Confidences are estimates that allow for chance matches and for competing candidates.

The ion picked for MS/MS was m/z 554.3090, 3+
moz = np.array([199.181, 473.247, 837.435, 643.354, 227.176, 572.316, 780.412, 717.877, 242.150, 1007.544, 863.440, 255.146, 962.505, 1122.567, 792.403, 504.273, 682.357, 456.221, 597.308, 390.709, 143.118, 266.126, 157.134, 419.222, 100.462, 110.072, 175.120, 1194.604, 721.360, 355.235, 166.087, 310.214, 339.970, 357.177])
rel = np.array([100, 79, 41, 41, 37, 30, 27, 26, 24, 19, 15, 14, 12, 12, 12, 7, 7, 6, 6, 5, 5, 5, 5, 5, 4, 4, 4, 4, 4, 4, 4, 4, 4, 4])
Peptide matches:
- LLAGLADGLGHAVPNSR (0.99)
PTMs: none | Formula: C72H121N23O22 | Calculated mass: 1659.9057 Da | Mass error: -0.3 ppm | Intensity explained: 85% | Source protein: Large ribosomal subunit protein mL50 (Mrpl50, Q8VDT9) | Neutral mass: 1659.905 Da
Fragment annotation:
| m/z | ion |
|---|---|
| 199.181 | a(2) |
| 473.247 | y(4) |
| 837.435 | y(8) |
| 643.354 | y(6) |
| 227.176 | b(2) |
| 572.316 | y(5) |
| 780.412 | y(7) |
| 717.877 | y(15)++ |
| 242.150 | internal LAG |
| 1007.544 | y(10) |
| 1122.567 | y(11) |
| 504.273 | y(10)++ |
| 682.357 | y(14)++ |
| 456.221 | y(4)-NH3 |
| 597.308 | y(12)++ |
| 390.709 | y(7)++ |
| 266.126 | internal GHA |
| 419.222 | y(8)++ |
| 110.072 | immonium H |
| 175.120 | y(1) |
| 355.235 | b(4) |
| 357.177 | internal GLAD |

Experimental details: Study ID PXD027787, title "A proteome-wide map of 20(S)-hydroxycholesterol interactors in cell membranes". Taxon: Mus musculus. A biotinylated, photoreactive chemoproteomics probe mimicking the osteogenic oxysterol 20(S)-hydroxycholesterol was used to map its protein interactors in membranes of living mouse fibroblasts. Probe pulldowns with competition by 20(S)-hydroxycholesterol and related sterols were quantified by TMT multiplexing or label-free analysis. The sample: strain: NIH3T3; material: cell lysate; extract: biotinylated 20(S)-hydroxycholesterol probe pulldown. The protease here was trypsin. MS2 fragmentation method: HCD.